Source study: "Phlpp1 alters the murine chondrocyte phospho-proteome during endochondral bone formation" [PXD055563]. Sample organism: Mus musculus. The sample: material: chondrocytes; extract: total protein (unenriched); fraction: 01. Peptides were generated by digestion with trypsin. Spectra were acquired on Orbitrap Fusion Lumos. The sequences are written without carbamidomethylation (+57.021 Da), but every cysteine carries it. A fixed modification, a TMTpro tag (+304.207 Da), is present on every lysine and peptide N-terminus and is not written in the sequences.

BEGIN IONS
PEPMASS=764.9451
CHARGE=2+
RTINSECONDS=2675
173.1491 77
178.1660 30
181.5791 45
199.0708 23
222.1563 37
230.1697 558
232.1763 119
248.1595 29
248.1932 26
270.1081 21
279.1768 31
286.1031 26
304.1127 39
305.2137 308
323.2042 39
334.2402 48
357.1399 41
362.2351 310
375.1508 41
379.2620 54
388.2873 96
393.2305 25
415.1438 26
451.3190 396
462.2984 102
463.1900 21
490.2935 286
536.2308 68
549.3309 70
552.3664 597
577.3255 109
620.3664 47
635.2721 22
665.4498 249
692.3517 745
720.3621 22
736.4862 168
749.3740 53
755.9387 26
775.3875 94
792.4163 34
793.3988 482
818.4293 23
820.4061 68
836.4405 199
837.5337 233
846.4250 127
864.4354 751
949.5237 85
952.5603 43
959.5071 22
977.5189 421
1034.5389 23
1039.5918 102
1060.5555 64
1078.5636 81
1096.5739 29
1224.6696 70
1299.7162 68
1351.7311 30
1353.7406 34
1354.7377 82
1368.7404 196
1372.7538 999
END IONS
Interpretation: GQSDTAITK - 0.99
Modified residues: only the fixed ones
Theoretical neutral mass: 1527.8754 Da
Mass error: +0.2 ppm
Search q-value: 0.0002
Protein's organism: Mus musculus
Residues whose order the peaks leave open: none
Annotation:
| m/z | ion |
|---|---|
| 451.3190 | y1 |
| 552.3664 | y2 |
| 665.4498 | y3 |
| 736.4862 | y4 |
| 837.5337 | y5 |
| 952.5603 | y6 |
| 1039.5918 | y7 |
| 362.2351 | b1 |
| 490.2935 | b2 |
| 577.3255 | b3 |
| 692.3517 | b4 |
| 793.3988 | b5 |
| 864.4354 | b6 |
| 977.5189 | b7 |
| 1078.5636 | b8 |
| 775.3875 | b5-H2O |
| 846.4250 | b6-H2O |
| 959.5071 | b7-H2O |
| 1060.5555 | b8-H2O |
| 334.2402 | a1 |
| 462.2984 | a2 |
| 549.3309 | a3 |
| 836.4405 | a6 |
| 949.5237 | a7 |
| 755.9387 | precursor-H2O++ |
| 286.1031 | internal-SDT-H2O |
| 304.1127 | internal-SDT |
| 375.1508 | internal-SDTA |
| 305.2137 | tag ion |